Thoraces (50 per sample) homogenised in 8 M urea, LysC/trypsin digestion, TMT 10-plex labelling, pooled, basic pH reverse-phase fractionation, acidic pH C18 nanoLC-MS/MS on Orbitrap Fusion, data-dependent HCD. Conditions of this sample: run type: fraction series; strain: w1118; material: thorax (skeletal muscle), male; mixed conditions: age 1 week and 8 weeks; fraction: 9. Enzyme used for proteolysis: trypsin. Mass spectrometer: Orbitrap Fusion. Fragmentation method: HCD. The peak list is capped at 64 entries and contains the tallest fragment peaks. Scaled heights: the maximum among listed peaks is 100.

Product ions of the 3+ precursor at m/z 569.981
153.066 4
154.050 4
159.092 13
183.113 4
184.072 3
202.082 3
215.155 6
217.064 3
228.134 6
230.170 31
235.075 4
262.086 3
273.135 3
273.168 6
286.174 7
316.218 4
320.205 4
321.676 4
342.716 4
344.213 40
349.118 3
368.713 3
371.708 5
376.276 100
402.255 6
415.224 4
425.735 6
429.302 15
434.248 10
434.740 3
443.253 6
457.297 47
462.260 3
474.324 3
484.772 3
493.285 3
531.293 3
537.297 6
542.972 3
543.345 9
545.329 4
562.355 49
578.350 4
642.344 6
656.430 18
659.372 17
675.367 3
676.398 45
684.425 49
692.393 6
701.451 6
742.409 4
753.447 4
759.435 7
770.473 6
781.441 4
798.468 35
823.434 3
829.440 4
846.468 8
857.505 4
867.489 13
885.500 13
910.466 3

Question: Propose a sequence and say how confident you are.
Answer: [+229.1629]-NINLNSM[+15.9949]NWK[+229.1629] [0.99]

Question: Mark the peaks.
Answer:
159.09  W immonium
184.07  internal NS-H2O
202.08  internal NS
217.06  internal SM[+15.9949]-H2O
228.13  internal IN
230.17  intact tag
235.08  internal SM[+15.9949]
262.09  internal M[+15.9949]N
273.17  y2-NH3++
316.22  a1+
344.21  b1+
349.12  internal NSM[+15.9949]
376.28  y1+
429.30  a2+
457.30  b2+
543.35  a3+
545.33  y2-NH3+
562.36  y2+
656.43  a4+
659.37  y3-NH3+
676.40  y3+
684.43  b4+
759.44  y4-CH4SO+
770.47  a5+
781.44  b5-NH3+
798.47  b5+
823.43  y4+
846.47  y5-CH4SO+
857.51  a6+
867.49  b6-H2O+
885.50  b6+
910.47  y5+

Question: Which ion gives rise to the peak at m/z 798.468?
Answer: The peak at m/z 798.468 comes from b5+, that is, the first 5 residues (NINLN), charge 1+.

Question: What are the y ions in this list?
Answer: y1, y2, y3, y4 and y5.